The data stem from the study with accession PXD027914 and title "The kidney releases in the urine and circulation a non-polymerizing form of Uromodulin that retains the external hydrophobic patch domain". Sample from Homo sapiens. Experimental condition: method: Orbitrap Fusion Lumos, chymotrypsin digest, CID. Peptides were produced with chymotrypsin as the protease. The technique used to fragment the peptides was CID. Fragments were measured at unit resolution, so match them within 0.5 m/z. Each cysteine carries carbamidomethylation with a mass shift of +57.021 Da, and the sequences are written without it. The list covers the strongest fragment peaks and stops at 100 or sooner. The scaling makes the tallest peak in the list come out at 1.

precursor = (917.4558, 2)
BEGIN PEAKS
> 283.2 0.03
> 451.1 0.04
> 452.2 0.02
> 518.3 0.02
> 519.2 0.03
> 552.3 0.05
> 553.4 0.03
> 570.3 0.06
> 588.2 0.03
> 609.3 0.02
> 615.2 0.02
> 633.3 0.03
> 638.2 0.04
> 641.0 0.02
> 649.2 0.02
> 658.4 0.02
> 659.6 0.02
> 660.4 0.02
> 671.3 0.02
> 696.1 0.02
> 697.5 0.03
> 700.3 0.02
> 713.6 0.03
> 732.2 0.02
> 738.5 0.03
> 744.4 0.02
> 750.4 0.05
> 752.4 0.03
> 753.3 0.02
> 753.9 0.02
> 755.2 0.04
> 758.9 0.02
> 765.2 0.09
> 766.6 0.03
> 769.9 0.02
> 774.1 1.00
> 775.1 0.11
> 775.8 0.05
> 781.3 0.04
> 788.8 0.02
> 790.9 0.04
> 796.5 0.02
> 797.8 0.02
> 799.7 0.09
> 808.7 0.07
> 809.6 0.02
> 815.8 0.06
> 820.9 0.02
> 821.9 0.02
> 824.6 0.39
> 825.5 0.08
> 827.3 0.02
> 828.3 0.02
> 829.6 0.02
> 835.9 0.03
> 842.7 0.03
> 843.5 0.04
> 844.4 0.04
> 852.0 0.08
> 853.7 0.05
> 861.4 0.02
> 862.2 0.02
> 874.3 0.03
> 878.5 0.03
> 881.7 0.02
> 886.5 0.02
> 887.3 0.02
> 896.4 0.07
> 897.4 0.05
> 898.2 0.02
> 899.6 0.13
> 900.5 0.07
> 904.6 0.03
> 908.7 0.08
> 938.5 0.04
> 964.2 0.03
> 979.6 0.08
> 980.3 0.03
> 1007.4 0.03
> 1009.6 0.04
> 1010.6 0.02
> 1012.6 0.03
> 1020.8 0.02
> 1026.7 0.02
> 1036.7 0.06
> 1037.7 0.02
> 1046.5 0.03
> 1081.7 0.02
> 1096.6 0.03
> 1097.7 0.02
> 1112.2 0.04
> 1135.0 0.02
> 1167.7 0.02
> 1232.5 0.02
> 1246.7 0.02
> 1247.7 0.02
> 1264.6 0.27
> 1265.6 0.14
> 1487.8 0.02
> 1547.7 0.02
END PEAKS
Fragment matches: y8 = 896.4, y9 = 1009.6, y10 = 1096.6, y12 = 1264.6, y15²⁺ = 774.1, y16²⁺ = 824.6, b6 = 570.3, b8 = 738.5, b10 = 938.5, b15 = 1487.8, y8-H2O = 878.5, y12-H2O = 1246.7, y15-H2O²⁺ = 765.2, b6-H2O = 552.3, b11-H2O = 1007.4, b16-H2O²⁺ or b16-NH3²⁺ = 799.7, p-H2O²⁺ = 908.7, y8 isotope = 897.4, y9 isotope = 1010.6, y10 isotope = 1097.7, y12 isotope = 1265.6
Candidate: SVTPGQPASISCKSSQSL [near certain]
Modified residues: only the fixed ones
Monoisotopic mass: 1832.8938 Da
Error: +1.8 ppm
Backbone bonds with an ion: 7 of 17
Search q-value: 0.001
Measured neutral mass: 1832.897 Da
Order taken from the database: S1-V2, P4-Q6, P7-A8, S11-S15, Q16-L18